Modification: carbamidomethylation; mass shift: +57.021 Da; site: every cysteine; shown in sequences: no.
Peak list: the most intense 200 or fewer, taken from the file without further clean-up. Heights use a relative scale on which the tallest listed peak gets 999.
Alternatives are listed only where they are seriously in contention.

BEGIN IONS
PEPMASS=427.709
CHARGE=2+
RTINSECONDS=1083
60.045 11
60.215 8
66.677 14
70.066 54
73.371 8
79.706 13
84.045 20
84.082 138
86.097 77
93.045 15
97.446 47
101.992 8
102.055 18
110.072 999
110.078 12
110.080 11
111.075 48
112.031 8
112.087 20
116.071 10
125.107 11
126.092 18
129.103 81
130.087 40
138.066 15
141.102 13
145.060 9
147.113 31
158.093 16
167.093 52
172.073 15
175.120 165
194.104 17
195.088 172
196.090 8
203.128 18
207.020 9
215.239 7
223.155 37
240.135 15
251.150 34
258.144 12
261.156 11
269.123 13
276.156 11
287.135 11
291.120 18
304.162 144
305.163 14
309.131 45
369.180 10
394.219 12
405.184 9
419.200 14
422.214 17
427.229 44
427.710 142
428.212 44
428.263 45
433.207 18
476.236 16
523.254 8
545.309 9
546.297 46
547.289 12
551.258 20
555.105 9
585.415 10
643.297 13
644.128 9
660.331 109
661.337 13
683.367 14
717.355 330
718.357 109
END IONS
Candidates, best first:
1) HGNIEER	0.99
PTMs: none; Formula: C34H55N13O13; Bonds covered: 6 of 6; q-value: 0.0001; Order not shown by the fragments: none
Assignments:
175.120 → y1
304.162 → y2
433.207 → y3
546.297 → y4
660.331 → y5
717.355 → y6
195.088 → b2
309.131 → b3
422.214 → b4
551.258 → b5
158.093 → y1-NH3
287.135 → y2-NH3
291.120 → b3-H2O
405.184 → b4-NH3
167.093 → a2
394.219 → a4
419.200 → prec-NH3++
427.710 → prec++
172.073 → int GN
84.045 → imm E-H2O
86.097 → imm L/I
102.055 → imm E
110.072 → imm H
112.087 → imm R-NH3
111.075 → imm H isotope
196.090 → b2 isotope
305.163 → y2 isotope
428.212 → prec++ isotope
661.337 → y5 isotope
718.357 → y6 isotope

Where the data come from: Organism of origin: Mus musculus. The sample: material: whole brain lysate immunoprecipitate; treatment: control IgG IP; extract: gel plug in-gel tryptic digest. Proteins were subjected to digestion with trypsin. Precursors were fragmented using HCD; instrument: Q Exactive Plus.